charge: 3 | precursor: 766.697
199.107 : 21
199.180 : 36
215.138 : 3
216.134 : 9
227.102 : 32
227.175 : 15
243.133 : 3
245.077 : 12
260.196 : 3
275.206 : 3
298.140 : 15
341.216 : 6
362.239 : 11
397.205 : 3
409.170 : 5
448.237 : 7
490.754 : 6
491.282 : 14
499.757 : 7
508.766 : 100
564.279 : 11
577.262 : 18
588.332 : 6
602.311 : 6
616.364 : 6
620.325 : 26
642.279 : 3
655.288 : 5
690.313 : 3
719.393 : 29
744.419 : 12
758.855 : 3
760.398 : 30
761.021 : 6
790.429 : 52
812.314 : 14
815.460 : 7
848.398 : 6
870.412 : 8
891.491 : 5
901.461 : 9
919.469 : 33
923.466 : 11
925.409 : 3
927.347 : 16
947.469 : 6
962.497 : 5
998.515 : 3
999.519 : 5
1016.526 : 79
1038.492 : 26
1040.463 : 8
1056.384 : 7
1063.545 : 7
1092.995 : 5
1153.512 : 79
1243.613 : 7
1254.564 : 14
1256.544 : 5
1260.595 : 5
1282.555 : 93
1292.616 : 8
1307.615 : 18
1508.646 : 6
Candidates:
  LLDRFDYDDEPEAVEESKK | near certain
PTMs: none; Molecular formula: C100H152N24O38; From protein: SR-related and CTD-associated factor 4 (SCAF4, O95104)
Assigned peaks: 508.77 is y9²⁺ | 1282.56 is b10 | 1153.51 is b9 | 1016.53 is y9 | 790.43 is y7 | 199.18 is a2 | 919.47 is y8 | 227.10 is int(EP) | 760.40 is b6 | 719.39 is y6 | 620.33 is y5 | 1038.49 is b8 | 199.11 is int(EP-CO) | 577.26 is b9²⁺ | 298.14 is int(PEA) | 227.18 is b2 | 1254.56 is a10 | 491.28 is y4 | 245.08 is int(DE) | 923.47 is b7 | 564.28 is y10-H2O²⁺ | 362.24 is y3 | 216.13 is int(SK) | 901.46 is y8-H2O | 499.76 is y9-H2O²⁺ | 761.02 is precursor-NH3³⁺ | 602.31 is y5-H2O | 1508.65 is b12 | 1093.00 is y18²⁺ | 655.29 is int(PEAVEE) | 1260.60 is y11 | 998.52 is y9-H2O | 690.31 is b11²⁺ | 397.21 is int(PEAV) | 275.21 is y2

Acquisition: Sampled organism(s): Homo sapiens. Sample conditions: strain: K562; treatment: none (nuclear proteome); extract: nuclear extract, FASP digest; method: label-free, SAX fractionation; fraction: SAX pH 3. Digestion enzyme: trypsin. Fragmentation type: HCD.